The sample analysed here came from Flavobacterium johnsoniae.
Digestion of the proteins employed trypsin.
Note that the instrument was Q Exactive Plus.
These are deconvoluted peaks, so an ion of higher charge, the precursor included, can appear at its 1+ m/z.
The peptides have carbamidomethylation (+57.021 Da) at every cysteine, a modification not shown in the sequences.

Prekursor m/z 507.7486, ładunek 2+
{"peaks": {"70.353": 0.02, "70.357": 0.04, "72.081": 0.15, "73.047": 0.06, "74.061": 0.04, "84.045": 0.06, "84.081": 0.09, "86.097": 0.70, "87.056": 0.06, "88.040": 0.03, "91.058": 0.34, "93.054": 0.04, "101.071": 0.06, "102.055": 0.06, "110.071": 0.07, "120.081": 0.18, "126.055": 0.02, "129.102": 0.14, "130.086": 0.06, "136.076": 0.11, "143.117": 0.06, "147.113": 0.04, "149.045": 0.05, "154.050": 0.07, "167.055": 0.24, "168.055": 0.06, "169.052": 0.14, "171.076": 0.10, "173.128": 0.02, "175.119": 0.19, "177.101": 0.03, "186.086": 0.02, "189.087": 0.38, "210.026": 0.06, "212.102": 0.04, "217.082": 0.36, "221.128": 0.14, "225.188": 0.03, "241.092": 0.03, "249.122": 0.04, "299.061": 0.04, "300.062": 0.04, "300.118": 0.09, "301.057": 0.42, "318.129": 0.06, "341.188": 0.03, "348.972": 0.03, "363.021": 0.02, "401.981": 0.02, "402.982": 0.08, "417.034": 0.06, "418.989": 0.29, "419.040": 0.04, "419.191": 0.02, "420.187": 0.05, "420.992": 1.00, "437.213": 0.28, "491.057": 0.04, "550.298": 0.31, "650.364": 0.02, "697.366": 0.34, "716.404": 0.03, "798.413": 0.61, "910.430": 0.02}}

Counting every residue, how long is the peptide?
8 residues in total.

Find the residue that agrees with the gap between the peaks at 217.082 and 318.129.
Subtraction gives 101.047, which matches the residue mass of threonine (T) (101.048).

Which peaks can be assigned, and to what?
175.12	y(1) +R
437.21	y(3) +FD
550.30	y(4) +L
697.37	y(5) +F
798.41	y(6) +T
217.08	b(2) +SE
318.13	b(3) +T
420.19	y(3)-NH3
910.43	y(7)-NH3
300.12	b(3)-H2O
189.09	a(2)
221.13	internal TF-CO
249.12	internal TF
74.06	imm. T
84.05	imm. E-H2O
86.10	imm. L/I
88.04	imm. D
102.06	imm. E
120.08	imm. F

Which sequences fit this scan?
SETFLFDR
Match probability: 99%

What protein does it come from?
DNA mismatch repair protein MutS (BKM63_17775, A0A1J7CGP9), residues 374 to 381 (shared; other genes: 1).

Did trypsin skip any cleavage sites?
No site was missed.

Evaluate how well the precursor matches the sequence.
Since the calculated m/z is 507.7482, the error works out to +0.8 ppm.

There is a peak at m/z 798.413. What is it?
The m/z 798.413 peak is y(6), meaning the last 6 residues (TFLFDR), charge 1+.